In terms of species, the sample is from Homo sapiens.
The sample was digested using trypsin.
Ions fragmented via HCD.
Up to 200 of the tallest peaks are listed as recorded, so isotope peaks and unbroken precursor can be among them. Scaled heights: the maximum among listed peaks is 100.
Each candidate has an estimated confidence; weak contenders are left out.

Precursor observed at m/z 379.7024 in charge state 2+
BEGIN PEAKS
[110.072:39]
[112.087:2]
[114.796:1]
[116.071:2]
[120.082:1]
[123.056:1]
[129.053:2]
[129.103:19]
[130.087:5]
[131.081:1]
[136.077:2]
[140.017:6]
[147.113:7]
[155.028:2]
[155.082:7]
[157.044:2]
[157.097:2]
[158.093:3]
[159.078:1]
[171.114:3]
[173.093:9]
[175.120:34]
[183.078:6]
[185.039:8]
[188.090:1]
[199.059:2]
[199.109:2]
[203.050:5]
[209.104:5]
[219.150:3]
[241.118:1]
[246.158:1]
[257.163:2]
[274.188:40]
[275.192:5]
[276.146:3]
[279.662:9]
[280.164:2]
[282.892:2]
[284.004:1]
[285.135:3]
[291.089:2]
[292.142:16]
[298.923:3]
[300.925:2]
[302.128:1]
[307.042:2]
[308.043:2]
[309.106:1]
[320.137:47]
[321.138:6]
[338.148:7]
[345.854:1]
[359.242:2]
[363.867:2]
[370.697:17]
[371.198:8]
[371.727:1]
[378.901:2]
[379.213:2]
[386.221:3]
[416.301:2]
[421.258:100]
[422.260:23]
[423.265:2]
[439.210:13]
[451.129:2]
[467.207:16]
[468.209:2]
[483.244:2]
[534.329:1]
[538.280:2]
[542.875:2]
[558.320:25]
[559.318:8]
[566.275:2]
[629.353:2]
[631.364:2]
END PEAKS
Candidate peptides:
1) EAHFVR, confident, 98%
Mods: none | Chemical formula: C34H51N11O9 | Monoisotopic mass: 757.3871 Da | Cleavages seen: 5 of 5 | Taxon: Homo sapiens | Stretches of unproven order: none
Labelled peaks:
- y3, 421.258
- b3-18, 320.137
- y2, 274.188
- imm. H, 110.072
- y1, 175.120
- y4, 558.320
- y3+i, 422.260
- prec-18^2, 370.697
- b4-18, 467.207
- y4^2, 279.662
- a2, 173.093
- y4+i, 559.318
- prec-18^2+i, 371.198
- b3, 338.148
- b3-18+i, 321.138
- b2-18, 183.078
- y2+i, 275.192
- internal AH, 209.104
- y1-17, 158.093
- internal HF, 285.135
- b4-18+i, 468.209
- imm. R-17, 112.087
- y5, 629.353
- b5-18, 566.275
- y2-17, 257.163
- y4^2+i, 280.164
- y3+2i, 423.265
- imm. F, 120.082